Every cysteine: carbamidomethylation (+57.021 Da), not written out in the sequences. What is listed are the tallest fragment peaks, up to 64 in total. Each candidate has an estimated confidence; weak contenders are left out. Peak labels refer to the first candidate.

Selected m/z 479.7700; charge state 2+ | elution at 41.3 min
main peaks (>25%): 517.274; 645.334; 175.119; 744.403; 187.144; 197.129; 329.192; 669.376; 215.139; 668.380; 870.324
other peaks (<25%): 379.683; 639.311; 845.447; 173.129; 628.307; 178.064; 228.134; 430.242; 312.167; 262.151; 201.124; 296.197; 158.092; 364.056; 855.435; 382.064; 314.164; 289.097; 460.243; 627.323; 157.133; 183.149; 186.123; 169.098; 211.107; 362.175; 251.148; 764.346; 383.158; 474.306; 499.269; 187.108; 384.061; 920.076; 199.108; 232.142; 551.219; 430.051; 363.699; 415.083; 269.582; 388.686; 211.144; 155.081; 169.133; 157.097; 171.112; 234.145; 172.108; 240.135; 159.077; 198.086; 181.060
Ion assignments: 175.12: y1 +R, 232.14: y2 +G, 329.19: y3 +P, 430.24: y4 +T, 517.27: y5 +S, 645.33: y6 +Q, 744.40: y7 +V, 845.45: y8 +T, 215.14: b2 +LT, 158.09: y1-NH3, 312.17: y3-NH3, 499.27: y5-H2O, 627.32: y6-H2O, 628.31: y6-NH3, 314.16: y6-H2O^2+, 363.70: y7-H2O^2+, 197.13: b2-H2O, 296.20: b3-H2O, 187.14: a2, 155.08: int. PG, 171.11: int. TP-CO, 173.13: int. TV-CO, 199.11: int. TP, 201.12: int. TV, 228.13: int. VQ
Suggested sequence: LTVQSTPGR - confident
PTMs: none | Formula: C40H71N13O14 | Calculated monoisotopic mass: 957.5243 Da | Mass error: +1.1 ppm | Protein match: Peptide/nickel/opine uptake family ABC transporter, periplasmic substrate-binding protein (SPO2995, Q5LP55) | Location: 309-317 | Measured neutral mass: 957.525 Da | Specificity: one end was not made by the enzyme

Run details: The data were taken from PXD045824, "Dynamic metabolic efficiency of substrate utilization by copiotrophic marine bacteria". Species in the dataset: Alteromonas macleodii and Ruegeria pomeroyi DSS-3. Proteolysis: trypsin. Instrument for these spectra: Orbitrap Fusion.